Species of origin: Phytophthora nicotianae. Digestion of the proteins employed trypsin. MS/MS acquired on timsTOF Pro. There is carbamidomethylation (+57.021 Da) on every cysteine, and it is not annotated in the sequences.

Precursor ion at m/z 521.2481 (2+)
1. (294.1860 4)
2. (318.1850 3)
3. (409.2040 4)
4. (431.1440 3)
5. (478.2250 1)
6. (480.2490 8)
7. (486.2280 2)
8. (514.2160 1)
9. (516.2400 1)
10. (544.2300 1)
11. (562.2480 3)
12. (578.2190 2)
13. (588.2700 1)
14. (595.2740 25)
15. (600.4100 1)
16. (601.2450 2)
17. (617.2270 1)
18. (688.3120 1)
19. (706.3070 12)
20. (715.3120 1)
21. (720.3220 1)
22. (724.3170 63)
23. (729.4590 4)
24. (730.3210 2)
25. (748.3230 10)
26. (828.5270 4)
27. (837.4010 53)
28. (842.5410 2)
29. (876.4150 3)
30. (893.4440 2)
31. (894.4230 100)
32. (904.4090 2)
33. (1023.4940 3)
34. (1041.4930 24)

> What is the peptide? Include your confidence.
{"FGLEDADFK": 0.99}

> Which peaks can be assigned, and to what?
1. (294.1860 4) [y2]
2. (318.1850 3) [b3]
3. (409.2040 4) [y3]
4. (431.1440 3) [int. EDAD]
5. (478.2250 1) [none]
6. (480.2490 8) [y4]
7. (486.2280 2) [none]
8. (514.2160 1) [none]
9. (516.2400 1) [none]
10. (544.2300 1) [b5-H2O]
11. (562.2480 3) [b5]
12. (578.2190 2) [none]
13. (588.2700 1) [none]
14. (595.2740 25) [y5]
15. (600.4100 1) [none]
16. (601.2450 2) [none]
17. (617.2270 1) [none]
18. (688.3120 1) [none]
19. (706.3070 12) [y6-H2O]
20. (715.3120 1) [none]
21. (720.3220 1) [a7]
22. (724.3170 63) [y6]
23. (729.4590 4) [none]
24. (730.3210 2) [none]
25. (748.3230 10) [b7]
26. (828.5270 4) [none]
27. (837.4010 53) [y7]
28. (842.5410 2) [none]
29. (876.4150 3) [y8-H2O]
30. (893.4440 2) [none]
31. (894.4230 100) [y8]
32. (904.4090 2) [none]
33. (1023.4940 3) [none]
34. (1041.4930 24) [prec]